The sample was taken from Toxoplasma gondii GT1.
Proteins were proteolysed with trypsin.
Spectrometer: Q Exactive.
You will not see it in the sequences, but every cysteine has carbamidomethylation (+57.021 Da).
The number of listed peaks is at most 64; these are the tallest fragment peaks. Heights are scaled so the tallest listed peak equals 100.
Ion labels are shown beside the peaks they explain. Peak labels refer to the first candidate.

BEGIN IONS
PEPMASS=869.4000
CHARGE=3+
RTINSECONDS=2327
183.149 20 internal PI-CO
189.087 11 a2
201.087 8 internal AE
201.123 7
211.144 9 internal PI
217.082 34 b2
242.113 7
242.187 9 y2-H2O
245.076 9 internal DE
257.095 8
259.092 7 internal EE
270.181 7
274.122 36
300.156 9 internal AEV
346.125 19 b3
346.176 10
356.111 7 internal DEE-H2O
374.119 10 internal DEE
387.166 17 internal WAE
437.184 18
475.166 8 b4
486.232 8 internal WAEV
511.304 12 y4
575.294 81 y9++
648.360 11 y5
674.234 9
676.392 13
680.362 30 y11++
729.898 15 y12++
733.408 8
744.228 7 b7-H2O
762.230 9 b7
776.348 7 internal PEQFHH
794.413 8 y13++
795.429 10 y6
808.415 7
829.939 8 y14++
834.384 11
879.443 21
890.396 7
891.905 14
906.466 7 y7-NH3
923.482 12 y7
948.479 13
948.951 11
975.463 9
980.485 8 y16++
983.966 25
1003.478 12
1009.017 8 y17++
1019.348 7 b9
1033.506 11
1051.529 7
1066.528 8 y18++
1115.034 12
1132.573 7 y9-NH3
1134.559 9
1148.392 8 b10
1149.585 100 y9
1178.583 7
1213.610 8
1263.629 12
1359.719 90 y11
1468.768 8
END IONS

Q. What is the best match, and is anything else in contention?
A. TDEEDGDWAEVPIPEQFHHNIK
Conf.: 0.99

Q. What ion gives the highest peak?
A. The peak at m/z 1149.585 is y9: the last 9 residues (PEQFHHNIK), charge 1+.